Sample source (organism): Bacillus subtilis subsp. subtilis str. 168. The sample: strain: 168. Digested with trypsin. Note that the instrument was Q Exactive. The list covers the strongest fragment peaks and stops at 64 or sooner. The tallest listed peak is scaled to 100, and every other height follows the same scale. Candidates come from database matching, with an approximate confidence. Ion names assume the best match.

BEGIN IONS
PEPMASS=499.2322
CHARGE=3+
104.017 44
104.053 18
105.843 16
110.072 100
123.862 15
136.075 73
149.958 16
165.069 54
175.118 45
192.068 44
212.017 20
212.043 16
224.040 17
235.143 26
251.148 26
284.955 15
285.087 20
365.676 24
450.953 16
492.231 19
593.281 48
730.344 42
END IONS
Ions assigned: 175.118 (y_1 +R), 492.231 (y_3 +WM), 593.281 (y_4 +T), 730.344 (y_5 +H), 365.676 (y_5++), 251.148 (internal IH), 104.053 (imm. M), 110.072 (imm. H), 136.075 (imm. Y)
Candidate: M(+15.99)QYVDIHTWMR
How sure: 0.90
Mods: oxidation on M1; Error: -0.0 ppm; Share of listed intensity explained: 55%; Bonds covered: 4 of 10; Organism: Bacillus subtilis; Measured neutral mass: 1494.675 Da